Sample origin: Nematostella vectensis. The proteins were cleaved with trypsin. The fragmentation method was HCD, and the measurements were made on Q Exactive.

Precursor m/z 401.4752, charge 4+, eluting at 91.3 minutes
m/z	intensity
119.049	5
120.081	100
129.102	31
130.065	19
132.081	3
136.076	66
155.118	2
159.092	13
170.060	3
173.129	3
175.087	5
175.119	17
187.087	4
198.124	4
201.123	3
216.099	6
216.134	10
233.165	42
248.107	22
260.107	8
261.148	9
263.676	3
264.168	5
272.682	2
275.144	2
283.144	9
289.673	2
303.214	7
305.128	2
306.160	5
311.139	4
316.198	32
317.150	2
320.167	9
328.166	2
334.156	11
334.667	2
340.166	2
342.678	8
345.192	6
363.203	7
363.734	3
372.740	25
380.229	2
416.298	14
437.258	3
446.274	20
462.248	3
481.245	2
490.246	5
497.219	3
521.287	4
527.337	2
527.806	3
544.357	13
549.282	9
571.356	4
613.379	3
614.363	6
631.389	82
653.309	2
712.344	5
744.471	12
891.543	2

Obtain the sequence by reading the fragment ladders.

The precursor at m/z 401.4752 with charge 4+ has a neutral mass of 1601.872 Da.

From a start of water plus a proton (19.018), the y ions read from the C-terminal end:
y1 175.119: +156.101 = R
y2 303.214: +128.095 = K
y3 416.298: +113.084 = L/I
y4 544.357: +128.059 = Q
y5 631.389: +87.032 = S
y6 744.471: +113.082 = L/I
y7 891.543: +147.072 = F
The last y ion falls 711.34 short of MH+, which corresponds to an open gap

b series, N-terminal residue first, counted from a proton (1.007):
b2 216.134: +215.127 = maybe K + S; order not shown
b3 363.203: +147.069 = F
b4 549.282: +186.079 = W
b5 712.344: +163.062 = Y

Partial sequence: {215.127}FWYFLSQLKR. L is written for L/I.

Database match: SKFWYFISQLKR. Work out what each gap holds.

- SK: calculated 215.127, observed 215.127
Total: 1601.872 Da calculated, 1601.872 Da from the precursor.

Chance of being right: 99%
Assigned peaks: y(1)+ = 175.119 | y(2)+ = 303.214 | y(3)+ = 416.298 | y(4)+ = 544.357 | y(4)++ = 272.682 | y(5)+ = 631.389 | y(5)++ = 316.198 | y(6)+ = 744.471 | y(6)++ = 372.740 | y(7)+ = 891.543 | y(7)++ = 446.274 | y(8)++ = 527.806 | b(2)+ = 216.134 | b(3)+ = 363.203 | b(4)+ = 549.282 | b(4)++ = 275.144 | b(5)+ = 712.344 | y(4)-NH3++ = 264.168 | y(5)-H2O+ = 613.379 | y(5)-NH3+ = 614.363 | y(6)-H2O++ = 363.734 | b(2)-H2O+ = 198.124 | b(3)-H2O+ = 345.192 | a(4)+ = 521.287 | IS-CO internal = 173.129 | IS internal = 201.123 | SQ internal = 216.099 | YF-CO internal = 283.144 | FW-CO internal = 306.160 | YF internal = 311.139 | FW internal = 334.156 | KFW internal = 462.248 | FWY internal = 497.219 | Imm-F = 120.081 | Imm-Y = 136.076 | Imm-W = 159.092